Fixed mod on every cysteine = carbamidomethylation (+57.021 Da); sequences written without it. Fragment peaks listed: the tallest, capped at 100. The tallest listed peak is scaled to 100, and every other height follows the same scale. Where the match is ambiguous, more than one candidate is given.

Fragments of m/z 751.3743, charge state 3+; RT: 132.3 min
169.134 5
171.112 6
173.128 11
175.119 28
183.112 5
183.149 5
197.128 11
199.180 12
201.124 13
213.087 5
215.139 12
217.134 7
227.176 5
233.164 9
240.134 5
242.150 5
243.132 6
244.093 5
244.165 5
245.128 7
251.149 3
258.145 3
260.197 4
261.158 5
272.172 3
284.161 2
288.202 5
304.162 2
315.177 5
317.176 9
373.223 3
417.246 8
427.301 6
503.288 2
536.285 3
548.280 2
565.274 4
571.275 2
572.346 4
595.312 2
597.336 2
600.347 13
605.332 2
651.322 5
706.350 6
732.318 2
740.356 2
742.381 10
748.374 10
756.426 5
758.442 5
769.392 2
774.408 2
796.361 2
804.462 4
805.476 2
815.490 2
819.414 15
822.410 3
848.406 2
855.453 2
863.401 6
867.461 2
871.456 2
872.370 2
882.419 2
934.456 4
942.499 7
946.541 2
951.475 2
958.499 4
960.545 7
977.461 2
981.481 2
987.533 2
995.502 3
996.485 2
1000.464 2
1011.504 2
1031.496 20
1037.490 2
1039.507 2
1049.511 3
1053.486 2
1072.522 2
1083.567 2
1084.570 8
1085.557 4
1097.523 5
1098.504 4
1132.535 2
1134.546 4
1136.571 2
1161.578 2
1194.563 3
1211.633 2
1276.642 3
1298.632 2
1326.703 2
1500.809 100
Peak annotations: y1 (175.12) | y7 (651.32) | y8 (748.37) | y9 (819.41) | y10 (934.46) | y11 (1031.50) | y12 (1194.56) | b2 (242.15) | b20++ (1039.51) | y16-H2O++ (848.41)
Rank 1: QIEAPFPFKYPDAPGGAAYGR
Estimated confidence: very likely
Formula: C106H150N26O29
Calculated monoisotopic mass: 2251.1062 Da
Error: -2.3 ppm
Share of listed intensity explained: 17%
Bond coverage: 8 of 20
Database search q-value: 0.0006
Source protein: NADH dehydrogenase [ubiquinone] 1 beta subcomplex subunit 9 (G4VNA0)
Protein positions: 78-98
Protein's organism: Schistosoma mansoni
Neutral mass: 2251.101 Da
Order not fixed by the main ion series: Q1-I2, E3-K9, G15-G20

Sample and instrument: In terms of species, the sample is from Schistosoma mansoni. Sample details: material: male head; time: adult, 45 days after mouse infection; sex: male. Protein digestion was performed with trypsin.